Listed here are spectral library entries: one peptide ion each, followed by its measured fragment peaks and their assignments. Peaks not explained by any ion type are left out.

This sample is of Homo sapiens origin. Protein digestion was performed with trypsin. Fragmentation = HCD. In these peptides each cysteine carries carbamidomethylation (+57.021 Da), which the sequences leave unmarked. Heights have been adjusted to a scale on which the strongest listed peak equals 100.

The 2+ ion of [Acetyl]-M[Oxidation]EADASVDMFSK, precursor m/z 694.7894
(120.081;4)(imm. F) (129.103;6)(y1-H2O) (130.087;3)(y1-NH3) (147.113;6)(y1)
(162.058;9)(a1) (190.054;100)(b1) (216.136;3)(y2-H2O) (234.145;15)(y2)
(255.098;12)(b2-CH4SO) (298.104;11)(internal EAD-H2O) (302.135;4)(internal SVD) (316.115;11)(internal EAD)
(319.096;38)(b2) (326.136;4)(b3-CH4SO) (381.214;19)(y3) (387.152;2)(internal EADA)
(390.133;11)(b3) (441.161;3)(b4-CH4SO) (505.160;11)(b4) (512.256;16)(y4)
(576.198;5)(b5) (627.282;21)(y5) (726.350;15)(y6) (813.380;25)(y7)
(884.422;21)(y8) (999.446;31)(y9) (1070.482;19)(y10) (1199.529;30)(y11)
Estimated confidence: 99%

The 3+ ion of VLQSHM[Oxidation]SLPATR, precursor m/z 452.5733
(110.071;8)(imm. H) (169.096;3)(internal PA) (175.119;11)(y1) (185.164;54)(a2)
(213.159;16)(b2) (222.631;15)(y4 2+) (225.097;9)(internal SH) (242.149;5)(internal LQ)
(259.140;3)(y2-NH3) (276.167;4)(y2) (335.144;3)(internal QSH-H2O) (347.203;10)(y3)
(353.155;3)(internal QSH) (427.229;7)(y4-NH3) (432.737;11)(y8-CH4SO 2+) (444.255;100)(y4)
(464.736;15)(y8 2+) (476.252;4)(y9-CH4SO 2+) (508.252;12)(y9 2+) (531.771;20)(b10-H2O 2+)
(540.281;4)(y10-CH4SO 2+) (557.340;6)(y5) (563.276;24)(y10-H2O 2+) (563.772;29)(y10-NH3 2+)
(572.284;7)(y10 2+) (596.824;12)(y11-CH4SO 2+) (628.821;15)(y11 2+) (644.371;22)(y6)
(727.408;16)(y7-CH4SO) (781.362;4)(b7-H2O) (791.405;11)(y7) (799.373;8)(b7)
(864.471;5)(y8-CH4SO) (928.458;2)(y8) (951.493;3)(y9-CH4SO) (1015.494;3)(y9)
Estimated confidence: 99%